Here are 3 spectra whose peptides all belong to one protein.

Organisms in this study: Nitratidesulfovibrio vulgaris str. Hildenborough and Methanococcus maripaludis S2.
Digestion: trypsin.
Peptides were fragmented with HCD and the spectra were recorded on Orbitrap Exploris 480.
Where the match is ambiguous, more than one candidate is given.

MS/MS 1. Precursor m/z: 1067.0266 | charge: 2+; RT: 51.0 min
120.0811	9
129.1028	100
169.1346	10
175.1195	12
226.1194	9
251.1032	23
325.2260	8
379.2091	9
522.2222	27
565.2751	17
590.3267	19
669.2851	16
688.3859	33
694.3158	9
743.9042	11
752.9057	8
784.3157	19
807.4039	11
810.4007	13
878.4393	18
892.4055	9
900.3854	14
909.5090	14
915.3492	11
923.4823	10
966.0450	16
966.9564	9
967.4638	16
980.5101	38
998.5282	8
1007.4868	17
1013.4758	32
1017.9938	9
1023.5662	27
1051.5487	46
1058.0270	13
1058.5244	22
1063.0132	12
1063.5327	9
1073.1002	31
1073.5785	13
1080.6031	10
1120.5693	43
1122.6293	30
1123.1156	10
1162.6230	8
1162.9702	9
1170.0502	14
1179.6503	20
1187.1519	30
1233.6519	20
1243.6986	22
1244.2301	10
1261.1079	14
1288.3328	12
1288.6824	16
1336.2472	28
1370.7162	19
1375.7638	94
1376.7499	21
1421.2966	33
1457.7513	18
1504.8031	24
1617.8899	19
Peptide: VTSGEAMSHILEALEGEFGR (0.99)
Ion assignments:
y1 175.1195
y3 379.2091
y5 565.2751
y6 694.3158
y7 807.4039
y8 878.4393
y9 1007.4868
y10 1120.5693
y11 1233.6519
y12 1370.7162
y13 1457.7513
y18^2+ 966.9564
b9 900.3854
b10 1013.4758
prec-18^2+ 1058.0270
prec-17^2+ 1058.5244
Imm-F 120.0811
y18^2+ 13C 967.4638

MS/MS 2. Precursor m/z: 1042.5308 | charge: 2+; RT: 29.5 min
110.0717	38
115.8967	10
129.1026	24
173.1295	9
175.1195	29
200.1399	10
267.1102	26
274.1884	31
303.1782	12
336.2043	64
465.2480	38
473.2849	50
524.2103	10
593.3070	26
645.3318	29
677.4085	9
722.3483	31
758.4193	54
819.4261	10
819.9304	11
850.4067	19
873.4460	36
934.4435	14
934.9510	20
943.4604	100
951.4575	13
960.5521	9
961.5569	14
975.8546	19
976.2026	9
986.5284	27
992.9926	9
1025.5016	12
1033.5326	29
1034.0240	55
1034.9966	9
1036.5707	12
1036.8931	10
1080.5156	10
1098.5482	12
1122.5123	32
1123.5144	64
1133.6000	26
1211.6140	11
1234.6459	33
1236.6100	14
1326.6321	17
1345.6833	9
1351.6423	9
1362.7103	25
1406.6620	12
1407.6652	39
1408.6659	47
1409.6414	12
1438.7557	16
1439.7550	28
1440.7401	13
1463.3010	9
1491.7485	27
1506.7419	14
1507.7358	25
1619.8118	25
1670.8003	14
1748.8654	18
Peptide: VVHEQEQTFLDLGDAVQR (0.99)
Ion assignments:
y1 175.1195
y2 303.1782
y4 473.2849
y6 645.3318
y7 758.4193
y8 873.4460
y9 986.5284
y10 1133.6000
y11 1234.6459
y12 1362.7103
y13 1491.7485
y14 1619.8118
y15 1748.8654
y16^2+ 943.4604
y17^2+ 992.9926
b3 336.2043
b4 465.2480
b5 593.3070
b6 722.3483
b7 850.4067
b8 951.4575
b10 1211.6140
b11 1326.6321
y12-17 1345.6833
y16-17^2+ 934.9510
b9-18 1080.5156
prec-17^2+ 1034.0240
HE internal 267.1102
HEQE internal 524.2103
Imm-H 110.0717

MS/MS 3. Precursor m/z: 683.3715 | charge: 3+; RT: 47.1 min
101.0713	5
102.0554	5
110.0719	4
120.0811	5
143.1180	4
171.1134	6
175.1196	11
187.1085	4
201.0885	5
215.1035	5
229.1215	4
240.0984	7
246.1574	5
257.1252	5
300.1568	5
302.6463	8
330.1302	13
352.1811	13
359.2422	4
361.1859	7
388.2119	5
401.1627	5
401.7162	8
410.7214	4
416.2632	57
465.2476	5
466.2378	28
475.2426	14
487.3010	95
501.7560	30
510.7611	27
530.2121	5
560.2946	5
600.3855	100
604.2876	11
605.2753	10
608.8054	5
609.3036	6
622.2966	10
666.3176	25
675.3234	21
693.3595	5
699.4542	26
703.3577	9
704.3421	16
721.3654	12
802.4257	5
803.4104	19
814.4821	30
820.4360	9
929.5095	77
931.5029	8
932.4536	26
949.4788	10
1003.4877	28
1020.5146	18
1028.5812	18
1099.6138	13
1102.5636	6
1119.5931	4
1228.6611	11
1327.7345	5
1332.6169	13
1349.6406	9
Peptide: QQVEHVVEAVDDVLAGLAR (0.99)
Ion assignments:
y1 175.1196
y2 246.1574
y3 359.2422
y4 416.2632
y5 487.3010
y6 600.3855
y7 699.4542
y8 814.4821
y9 929.5095
y10 1028.5812
y11 1099.6138
y12 1228.6611
y13 1327.7345
b2 257.1252
b5 622.2966
b6 721.3654
b6^2+ 361.1859
b7 820.4360
b7^2+ 410.7214
b8 949.4788
b8^2+ 475.2426
b9 1020.5146
b9^2+ 510.7611
b10 1119.5931
b10^2+ 560.2946
b12 1349.6406
b12^2+ 675.3234
b2-17 240.0984
b5-18 604.2876
b5-17 605.2753
b5-18^2+ 302.6463
b6-18 703.3577
b6-17 704.3421
b6-18^2+ 352.1811
b7-18 802.4257
b7-17 803.4104
b7-18^2+ 401.7162
b8-17 932.4536
b8-18^2+ 466.2378
b9-17 1003.4877
b9-18^2+ 501.7560
b10-17 1102.5636
b11-18^2+ 608.8054
b12-17 1332.6169
b12-18^2+ 666.3176
a1 101.0713
AV-28 internal 143.1180
AV internal 171.1134
VD-28 internal 187.1085
EA internal 201.0885
VD internal 215.1035
VE internal 229.1215
VEA internal 300.1568
VDD internal 330.1302
VEHV internal 465.2476
Imm-E 102.0554
Imm-H 110.0719
b11-18^2+ 13C 609.3036

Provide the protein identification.
Arginine N-succinyltransferase, beta subunit, putative (DVU_1592, Q72BP2, Nitratidesulfovibrio vulgaris).

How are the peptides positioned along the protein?
VVHEQEQTFLDLGDAVQR (25-42), VTSGEAMSHILEALEGEFGR (60-79), QQVEHVVEAVDDVLAGLAR (245-263).

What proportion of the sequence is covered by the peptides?
57 of 580 residues covered (10%).